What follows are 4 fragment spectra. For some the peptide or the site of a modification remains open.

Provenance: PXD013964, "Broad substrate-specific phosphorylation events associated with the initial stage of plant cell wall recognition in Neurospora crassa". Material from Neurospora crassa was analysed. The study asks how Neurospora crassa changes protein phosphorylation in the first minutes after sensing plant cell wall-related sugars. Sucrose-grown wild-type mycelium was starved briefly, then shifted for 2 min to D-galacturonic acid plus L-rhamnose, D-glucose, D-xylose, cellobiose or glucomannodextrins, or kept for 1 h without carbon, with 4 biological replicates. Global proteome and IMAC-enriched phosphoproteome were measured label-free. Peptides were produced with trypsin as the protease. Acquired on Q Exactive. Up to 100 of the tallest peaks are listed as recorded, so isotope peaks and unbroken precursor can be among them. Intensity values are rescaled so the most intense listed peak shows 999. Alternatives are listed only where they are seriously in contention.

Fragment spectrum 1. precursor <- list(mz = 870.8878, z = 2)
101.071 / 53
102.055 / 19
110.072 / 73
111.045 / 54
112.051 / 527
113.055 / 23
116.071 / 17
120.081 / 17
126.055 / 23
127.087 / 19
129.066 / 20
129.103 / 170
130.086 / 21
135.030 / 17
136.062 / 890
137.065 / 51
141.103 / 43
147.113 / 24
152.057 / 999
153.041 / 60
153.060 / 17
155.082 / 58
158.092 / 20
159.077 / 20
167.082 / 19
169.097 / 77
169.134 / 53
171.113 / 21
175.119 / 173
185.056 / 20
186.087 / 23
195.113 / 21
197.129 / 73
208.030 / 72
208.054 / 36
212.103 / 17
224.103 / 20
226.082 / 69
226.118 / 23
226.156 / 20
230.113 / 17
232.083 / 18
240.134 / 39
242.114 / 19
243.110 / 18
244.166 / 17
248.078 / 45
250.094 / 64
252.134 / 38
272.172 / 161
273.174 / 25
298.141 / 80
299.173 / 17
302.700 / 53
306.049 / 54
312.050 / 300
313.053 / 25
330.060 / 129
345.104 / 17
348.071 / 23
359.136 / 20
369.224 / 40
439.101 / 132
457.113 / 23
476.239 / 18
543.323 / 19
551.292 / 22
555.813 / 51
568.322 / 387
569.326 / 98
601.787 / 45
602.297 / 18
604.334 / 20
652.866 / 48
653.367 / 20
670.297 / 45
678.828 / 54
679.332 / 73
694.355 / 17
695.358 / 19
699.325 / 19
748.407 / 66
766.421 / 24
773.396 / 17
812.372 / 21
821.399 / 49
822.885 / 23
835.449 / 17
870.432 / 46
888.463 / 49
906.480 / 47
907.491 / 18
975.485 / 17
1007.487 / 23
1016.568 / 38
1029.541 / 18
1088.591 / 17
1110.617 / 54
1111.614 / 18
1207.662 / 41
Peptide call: LGQGTS[Phospho]IAS[Phospho]PTPPAQR
Probability: 50%
Close rivals: LGQGT[Phospho]SIAS[Phospho]PTPPAQR - 35%
Too few site-determining ions to place the modification firmly.
From protein: Uncharacterized protein (NCU08709, Q1K8W1)
Precursor neutral mass: 1739.761 Da
Peak assignments for the first candidate: 101.07 is Q immonium; 158.09 is y1-NH3; 171.11 is b2; 175.12 is y1; 299.17 is b3; 551.29 is y5-NH3; 568.32 is y5; 569.33 is y5 M+1; 748.41 is y7-H2O; 766.42 is y7; 835.45 is y8-H3PO4; 906.48 is y9-H3PO4; 907.49 is y9-H3PO4 M+1

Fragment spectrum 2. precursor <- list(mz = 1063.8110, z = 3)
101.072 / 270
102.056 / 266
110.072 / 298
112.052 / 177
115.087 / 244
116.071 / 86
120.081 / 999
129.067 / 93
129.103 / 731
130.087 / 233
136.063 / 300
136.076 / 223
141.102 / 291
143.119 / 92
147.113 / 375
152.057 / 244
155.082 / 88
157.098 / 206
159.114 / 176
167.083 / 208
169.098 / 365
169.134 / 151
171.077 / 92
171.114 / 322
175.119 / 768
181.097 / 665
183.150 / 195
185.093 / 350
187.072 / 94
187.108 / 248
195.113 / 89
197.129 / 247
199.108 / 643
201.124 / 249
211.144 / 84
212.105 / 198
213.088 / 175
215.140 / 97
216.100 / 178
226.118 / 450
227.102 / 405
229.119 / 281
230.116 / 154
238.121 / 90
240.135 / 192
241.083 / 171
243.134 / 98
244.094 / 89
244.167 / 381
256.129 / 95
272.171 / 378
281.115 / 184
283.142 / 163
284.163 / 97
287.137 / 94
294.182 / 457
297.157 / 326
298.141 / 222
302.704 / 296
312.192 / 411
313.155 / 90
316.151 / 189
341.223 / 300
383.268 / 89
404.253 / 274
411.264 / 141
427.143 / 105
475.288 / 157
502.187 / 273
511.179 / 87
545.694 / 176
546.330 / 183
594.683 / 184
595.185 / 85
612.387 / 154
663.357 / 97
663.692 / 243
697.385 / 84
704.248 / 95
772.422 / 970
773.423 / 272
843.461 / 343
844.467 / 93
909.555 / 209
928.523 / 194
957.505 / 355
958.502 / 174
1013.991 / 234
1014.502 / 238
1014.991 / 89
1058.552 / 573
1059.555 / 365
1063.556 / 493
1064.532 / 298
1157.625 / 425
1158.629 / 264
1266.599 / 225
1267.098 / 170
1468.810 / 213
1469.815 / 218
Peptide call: RDDDSDS[Phospho]M[Oxidation]TSSSVELPTIVTNAPEAASGLK
Probability: 40%
Close rivals: RDDDSDSM[Oxidation]T[Phospho]SSSVELPTIVTNAPEAASGLK - 15%; RDDDSDSM[Oxidation]TSS[Phospho]SVELPTIVTNAPEAASGLK - 10%; RDDDSDSM[Oxidation]TSSS[Phospho]VELPTIVTNAPEAASGLK - 10%; anything else - 25%
Too few site-determining ions to place the modification firmly.
Precursor neutral mass: 3188.411 Da
Peak assignments for the first candidate: 102.06 is E immonium; 129.10 is y1-H2O; 130.09 is y1-NH3; 147.11 is y1; 159.11 is y3^2; 212.11 is internal-AAS-H2O; 216.10 is internal-ASG; 230.12 is internal-AAS; 283.14 is internal-NAP; 287.14 is internal-TNA; 294.18 is internal-LPT-H2O; 298.14 is internal-APE; 312.19 is internal-LPT; 316.15 is internal-SVE; 404.25 is y4; 411.26 is internal-PTIV; 475.29 is y5; 502.19 is b4; 511.18 is b9-H3PO4^2; 546.33 is y6; 594.68 is b10-H2O^2; 595.19 is b10-H2O^2 M+1; 704.25 is b6; 772.42 is y8; 773.42 is y8 M+1; 843.46 is y9; 844.47 is y9 M+1; 957.51 is y10; 958.50 is y10 M+1; 1058.55 is y11; 1059.56 is y11 M+1; 1157.63 is y12; 1158.63 is y12 M+1; 1468.81 is y15; 1469.82 is y15 M+1

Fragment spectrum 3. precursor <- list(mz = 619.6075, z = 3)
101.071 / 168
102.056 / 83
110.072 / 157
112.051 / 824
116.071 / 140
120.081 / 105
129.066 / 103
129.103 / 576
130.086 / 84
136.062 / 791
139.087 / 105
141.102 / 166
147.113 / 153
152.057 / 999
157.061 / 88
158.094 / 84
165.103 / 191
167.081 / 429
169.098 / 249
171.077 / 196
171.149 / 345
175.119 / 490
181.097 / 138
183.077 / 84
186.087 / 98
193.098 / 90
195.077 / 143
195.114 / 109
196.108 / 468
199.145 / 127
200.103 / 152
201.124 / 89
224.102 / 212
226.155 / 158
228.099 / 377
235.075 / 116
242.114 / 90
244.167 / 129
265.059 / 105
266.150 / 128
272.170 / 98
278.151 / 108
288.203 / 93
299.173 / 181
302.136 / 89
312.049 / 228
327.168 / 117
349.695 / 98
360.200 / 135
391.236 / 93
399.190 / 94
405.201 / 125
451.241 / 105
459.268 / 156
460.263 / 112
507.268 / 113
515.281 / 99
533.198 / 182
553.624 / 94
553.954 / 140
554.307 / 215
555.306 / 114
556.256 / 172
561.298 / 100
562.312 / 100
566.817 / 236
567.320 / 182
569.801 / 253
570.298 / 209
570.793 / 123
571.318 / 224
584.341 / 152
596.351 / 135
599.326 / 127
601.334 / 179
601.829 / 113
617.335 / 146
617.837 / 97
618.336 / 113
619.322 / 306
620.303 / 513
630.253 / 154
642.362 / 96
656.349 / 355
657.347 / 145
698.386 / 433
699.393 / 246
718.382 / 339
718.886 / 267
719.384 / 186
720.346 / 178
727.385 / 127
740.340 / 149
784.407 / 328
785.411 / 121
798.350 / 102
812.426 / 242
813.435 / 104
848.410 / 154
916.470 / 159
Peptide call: SM[Oxidation]TNT[Phospho]PPALGAGGM[Oxidation]VNAR
Probability: 80%
Close rivals: SM[Oxidation]T[Phospho]NTPPALGAGGM[Oxidation]VNAR - 5%; anything else - 15%
Too few site-determining ions to place the modification firmly.
From protein: Chitin synthase A (NCU04350, Q7RX26)
Precursor neutral mass: 1855.801 Da
Peak assignments for the first candidate: 158.09 is y1-NH3; 171.08 is b2-CH4SO; 175.12 is y1; 235.08 is b2; 360.20 is y3; 459.27 is y4; 533.20 is b5-H3PO4; 599.33 is y6-CH4SO; 630.25 is b6-H3PO4; 656.35 is y7-CH4SO; 657.35 is y7-CH4SO M+1; 720.35 is y7; 727.39 is y8-CH4SO; 784.41 is y9-CH4SO; 785.41 is y9-CH4SO M+1; 798.35 is b8-H3PO4; 848.41 is y9

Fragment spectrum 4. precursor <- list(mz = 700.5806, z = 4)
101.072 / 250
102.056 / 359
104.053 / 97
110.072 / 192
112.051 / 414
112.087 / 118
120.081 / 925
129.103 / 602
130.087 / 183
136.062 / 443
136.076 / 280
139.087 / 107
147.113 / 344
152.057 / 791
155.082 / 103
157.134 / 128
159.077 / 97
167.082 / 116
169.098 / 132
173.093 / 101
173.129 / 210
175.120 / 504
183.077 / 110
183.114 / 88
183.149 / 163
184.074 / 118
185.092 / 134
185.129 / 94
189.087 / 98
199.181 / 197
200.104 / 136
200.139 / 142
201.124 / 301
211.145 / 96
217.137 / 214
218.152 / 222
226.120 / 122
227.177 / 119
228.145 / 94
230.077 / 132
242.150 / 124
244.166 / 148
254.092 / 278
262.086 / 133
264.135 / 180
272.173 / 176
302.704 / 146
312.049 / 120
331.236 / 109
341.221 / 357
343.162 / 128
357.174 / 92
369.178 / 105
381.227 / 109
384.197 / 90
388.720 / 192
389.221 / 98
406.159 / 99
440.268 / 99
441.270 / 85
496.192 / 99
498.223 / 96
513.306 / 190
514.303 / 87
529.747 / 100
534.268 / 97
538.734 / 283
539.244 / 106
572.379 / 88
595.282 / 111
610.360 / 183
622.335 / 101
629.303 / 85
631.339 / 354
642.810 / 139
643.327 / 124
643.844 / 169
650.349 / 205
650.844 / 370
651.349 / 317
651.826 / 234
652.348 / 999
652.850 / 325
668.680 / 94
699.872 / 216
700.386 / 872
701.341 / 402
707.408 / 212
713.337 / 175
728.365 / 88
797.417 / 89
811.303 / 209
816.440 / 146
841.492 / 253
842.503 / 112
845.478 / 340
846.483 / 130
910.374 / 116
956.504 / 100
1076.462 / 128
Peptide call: RASSS[Phospho]ANGVM[Oxidation]NINDLEAQGTDLQIAK
Probability: 30%
Close rivals: RASS[Phospho]SANGVM[Oxidation]NINDLEAQGTDLQIAK - 30%; RAS[Phospho]SSANGVM[Oxidation]NINDLEAQGTDLQIAK - 30%
Too few site-determining ions to place the modification firmly.
From protein: DUF6699 domain-containing protein (NCU05498, Q7S6U1)
Precursor neutral mass: 2798.293 Da
Peak assignments for the first candidate: 101.07 is Q immonium; 102.06 is E immonium; 104.05 is M immonium; 112.09 is R-NH3 immonium; 129.10 is y1-H2O; 130.09 is y1-NH3; 147.11 is y1; 200.14 is y2-H2O; 201.12 is y2-NH3; 218.15 is y2; 228.15 is b2; 331.24 is y3; 357.17 is b8-H3PO4^2; 384.20 is b4-H2O; 406.16 is b8^2; 572.38 is y5; 643.84 is y12^2; 713.34 is b8-H3PO4; 811.30 is b8; 845.48 is y8; 846.48 is y8 M+1; 910.37 is b9; 956.50 is y9-NH3